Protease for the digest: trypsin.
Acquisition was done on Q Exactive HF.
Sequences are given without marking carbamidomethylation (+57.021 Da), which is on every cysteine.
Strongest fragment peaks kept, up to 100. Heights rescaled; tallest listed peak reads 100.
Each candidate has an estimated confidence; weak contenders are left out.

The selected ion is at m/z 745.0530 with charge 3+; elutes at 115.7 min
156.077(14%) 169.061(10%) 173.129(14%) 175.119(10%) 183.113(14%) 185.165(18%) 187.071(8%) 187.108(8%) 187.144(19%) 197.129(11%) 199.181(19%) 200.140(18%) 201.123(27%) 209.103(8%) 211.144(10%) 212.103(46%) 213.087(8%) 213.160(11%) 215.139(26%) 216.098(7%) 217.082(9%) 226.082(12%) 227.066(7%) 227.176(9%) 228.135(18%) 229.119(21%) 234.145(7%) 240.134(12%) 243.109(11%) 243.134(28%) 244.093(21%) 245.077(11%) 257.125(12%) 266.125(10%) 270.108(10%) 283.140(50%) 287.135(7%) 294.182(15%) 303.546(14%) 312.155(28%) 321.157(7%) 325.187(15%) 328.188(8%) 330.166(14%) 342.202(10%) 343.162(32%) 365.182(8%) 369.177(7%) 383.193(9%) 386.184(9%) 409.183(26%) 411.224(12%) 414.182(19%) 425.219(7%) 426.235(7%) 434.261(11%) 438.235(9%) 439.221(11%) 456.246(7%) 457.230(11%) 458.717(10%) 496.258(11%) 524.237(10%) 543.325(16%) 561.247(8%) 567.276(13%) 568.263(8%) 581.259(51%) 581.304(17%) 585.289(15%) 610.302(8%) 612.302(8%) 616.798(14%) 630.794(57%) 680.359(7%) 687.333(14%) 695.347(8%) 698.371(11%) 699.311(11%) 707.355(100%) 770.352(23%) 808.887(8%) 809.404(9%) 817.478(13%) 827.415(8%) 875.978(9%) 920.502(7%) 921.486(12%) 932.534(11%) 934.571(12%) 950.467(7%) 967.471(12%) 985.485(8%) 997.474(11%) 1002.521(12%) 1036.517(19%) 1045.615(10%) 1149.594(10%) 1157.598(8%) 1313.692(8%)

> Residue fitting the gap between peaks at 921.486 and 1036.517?
The residue matching the gap of 115.031 is aspartate (D), residue mass 115.027.

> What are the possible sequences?
QDVIELEGTVLDTLPNAMFK [0.99]

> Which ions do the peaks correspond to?
294.182 -> y2, 425.219 -> y3, 496.258 -> y4, 610.302 -> y5, 707.355 -> y6, 921.486 -> y8, 1036.517 -> y9, 1149.594 -> y10, 244.093 -> b2, 343.162 -> b3, 456.246 -> b4, 585.289 -> b5, 698.371 -> b6, 827.415 -> b7, 985.485 -> b9, 226.082 -> b2-H2O, 227.066 -> b2-NH3, 438.235 -> b4-H2O, 439.221 -> b4-NH3, 567.276 -> b5-H2O, 568.263 -> b5-NH3, 680.359 -> b6-H2O, 809.404 -> b7-H2O, 967.471 -> b9-H2O, 216.098 -> a2, 283.140 -> int PNA, 312.155 -> int LDT-H2O, 325.187 -> int LPN, 328.188 -> int DVI, 330.166 -> int LDT, 342.202 -> int VIE, 414.182 -> int PNAM, 426.235 -> int TLPN, 457.230 -> int DVIE, 561.247 -> int PNAMF

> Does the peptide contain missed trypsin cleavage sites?
None were missed.

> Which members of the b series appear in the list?
b2, b3, b4, b5, b6, b7 and b9.